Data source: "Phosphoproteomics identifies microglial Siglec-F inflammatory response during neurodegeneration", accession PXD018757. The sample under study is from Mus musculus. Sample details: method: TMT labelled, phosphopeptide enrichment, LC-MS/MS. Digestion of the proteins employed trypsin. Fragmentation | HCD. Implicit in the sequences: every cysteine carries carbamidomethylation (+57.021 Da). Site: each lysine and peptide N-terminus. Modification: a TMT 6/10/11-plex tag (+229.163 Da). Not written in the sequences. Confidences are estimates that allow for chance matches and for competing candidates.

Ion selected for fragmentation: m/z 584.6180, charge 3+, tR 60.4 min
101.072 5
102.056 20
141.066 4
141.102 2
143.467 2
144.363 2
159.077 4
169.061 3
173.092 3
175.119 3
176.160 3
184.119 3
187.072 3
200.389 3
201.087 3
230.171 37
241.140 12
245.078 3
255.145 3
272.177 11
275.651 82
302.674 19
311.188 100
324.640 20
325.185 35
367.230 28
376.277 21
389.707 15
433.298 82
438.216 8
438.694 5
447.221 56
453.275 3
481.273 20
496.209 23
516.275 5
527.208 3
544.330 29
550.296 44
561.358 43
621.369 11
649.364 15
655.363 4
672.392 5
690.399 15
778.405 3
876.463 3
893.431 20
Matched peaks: 376.277 y1, 433.298 y2, 561.358 y3, 690.399 y4, 876.463 y6, 367.230 b1, 184.119 b1++, 481.273 b2, 241.140 b2++, 324.640 b3++, 438.694 b5++, 496.209 b6++, 544.330 y3-NH3, 672.392 y4-H2O, 550.296 b3-H3PO4, 275.651 b3-H3PO4++, 649.364 b4-H3PO4, 325.185 b4-H3PO4++, 778.405 b5-H3PO4, 389.707 b5-H3PO4++, 893.431 b6-H3PO4, 447.221 b6-H3PO4++, 453.275 a2, 159.077 internal DA-CO, 173.092 internal AE-CO, 187.072 internal DA, 201.087 internal AE, 245.078 internal ED, 101.072 imm(Q), 102.056 imm(E), 230.171 cleaved tag
Top candidate: HNS[Phospho]VEDAEQGK (prob. 99%)
Calculated mass: 1750.8293 Da | Precursor mass error: +1.6 ppm | Organism: Mus musculus | Neutral mass: 1750.832 Da